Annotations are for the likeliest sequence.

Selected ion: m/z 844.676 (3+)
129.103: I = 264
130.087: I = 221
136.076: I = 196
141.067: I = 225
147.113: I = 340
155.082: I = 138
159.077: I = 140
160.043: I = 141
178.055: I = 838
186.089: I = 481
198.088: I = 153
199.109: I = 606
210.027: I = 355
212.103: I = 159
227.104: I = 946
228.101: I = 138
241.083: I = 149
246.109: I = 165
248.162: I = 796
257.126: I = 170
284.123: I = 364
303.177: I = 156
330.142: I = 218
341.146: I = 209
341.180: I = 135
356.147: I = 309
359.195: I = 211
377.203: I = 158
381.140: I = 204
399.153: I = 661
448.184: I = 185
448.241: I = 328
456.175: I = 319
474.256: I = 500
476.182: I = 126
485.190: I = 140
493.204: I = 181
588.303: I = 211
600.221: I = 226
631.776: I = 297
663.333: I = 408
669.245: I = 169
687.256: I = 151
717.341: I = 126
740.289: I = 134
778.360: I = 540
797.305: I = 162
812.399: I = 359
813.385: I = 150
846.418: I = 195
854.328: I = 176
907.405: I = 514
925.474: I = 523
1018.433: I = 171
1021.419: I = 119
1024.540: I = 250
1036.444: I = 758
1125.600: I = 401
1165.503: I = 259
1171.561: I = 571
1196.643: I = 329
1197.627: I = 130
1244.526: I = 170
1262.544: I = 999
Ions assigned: 147.113 is y1 +K, 248.162 is y2 +T, 377.203 is y3 +E, 448.241 is y4 +A, 663.333 is y6 +SQ, 778.360 is y7 +D, 907.405 is y8 +E, 1036.444 is y9 +E, 1262.544 is y11 +PE, 631.776 is y11²⁺, 186.089 is b3 +GGA, 257.126 is b4 +A, 687.256 is b8, 129.103 is y1-H2O, 130.087 is y1-NH3, 359.195 is y3-H2O, 1018.433 is y9-H2O, 1244.526 is y11-H2O, 669.245 is b8-H2O, 740.289 is b9-H2O, 797.305 is b10-H2O, 854.328 is b11-H2O, 212.103 is internal GGP, 284.123 is internal GPE, 341.146 is internal GGPE, 356.147 is internal PEE, 399.153 is internal PEGD, 485.190 is internal PEEE, 600.221 is internal PEEED
Sequence: GGAAGEDEAGGPEGDPEEEDSQAETK (99%)
Modifications: none
Explained intensity: 50%
Source protein: Transforming acidic coiled-coil-containing protein 1 (TACC1, O75410)
Taxon: Homo sapiens

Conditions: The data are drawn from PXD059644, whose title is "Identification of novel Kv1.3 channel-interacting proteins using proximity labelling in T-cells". In terms of species, the sample is from Homo sapiens. Experimental condition: strain: Jurkat clone E6-1; material: cells; medium: RPMI-1640 with 10% FBS. Protein digestion was performed with trypsin. Mass spectrometer used: Q Exactive. Fragment peaks have been charge-reduced to 1+ wherever their charge could be determined.